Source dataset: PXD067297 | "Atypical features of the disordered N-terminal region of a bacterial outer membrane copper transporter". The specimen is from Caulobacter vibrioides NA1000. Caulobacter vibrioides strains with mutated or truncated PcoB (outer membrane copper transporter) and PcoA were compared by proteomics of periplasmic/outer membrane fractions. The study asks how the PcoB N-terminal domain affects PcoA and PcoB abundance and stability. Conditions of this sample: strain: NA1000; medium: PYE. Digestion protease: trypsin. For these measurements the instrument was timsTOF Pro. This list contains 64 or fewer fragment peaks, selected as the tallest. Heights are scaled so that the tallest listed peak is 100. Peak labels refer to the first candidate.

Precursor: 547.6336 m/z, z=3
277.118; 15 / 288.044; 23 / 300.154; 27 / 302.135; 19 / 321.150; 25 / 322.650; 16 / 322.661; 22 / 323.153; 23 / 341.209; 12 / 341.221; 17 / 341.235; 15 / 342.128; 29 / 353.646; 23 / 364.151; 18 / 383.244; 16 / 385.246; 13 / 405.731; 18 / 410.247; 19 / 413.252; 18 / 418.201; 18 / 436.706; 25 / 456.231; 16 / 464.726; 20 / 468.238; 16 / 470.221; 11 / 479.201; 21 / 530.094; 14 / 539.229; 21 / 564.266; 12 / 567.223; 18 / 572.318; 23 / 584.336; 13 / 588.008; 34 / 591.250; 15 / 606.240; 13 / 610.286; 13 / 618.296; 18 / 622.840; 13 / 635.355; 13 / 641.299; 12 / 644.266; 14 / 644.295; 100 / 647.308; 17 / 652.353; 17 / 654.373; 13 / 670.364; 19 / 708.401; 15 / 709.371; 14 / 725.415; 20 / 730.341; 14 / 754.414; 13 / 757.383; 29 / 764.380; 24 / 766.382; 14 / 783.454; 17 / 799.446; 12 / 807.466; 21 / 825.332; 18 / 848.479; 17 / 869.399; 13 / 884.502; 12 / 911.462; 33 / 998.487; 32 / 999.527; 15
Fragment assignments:
m/z 644.295: y5
m/z 757.383: y6
m/z 418.201: y3
m/z 783.454: b8
m/z 456.231: y8-H2O^2
m/z 322.650: y5^2
m/z 884.502: b9
Likeliest peptide: LALETALATLPEDQR
Certainty: fairly confident
Other contenders: none
Modifications: none
Theoretical neutral mass: 1639.8781 Da
Mass error: +0.5 ppm
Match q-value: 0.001
Protein: RNA polymerase sigma factor (CCNA_01718, A0A0H3C8T2)
Protein's organism: Caulobacter vibrioides
Observed mass: 1639.879 Da
Order not fixed by the main ion series: L1-A8, P11-E12, D13-R15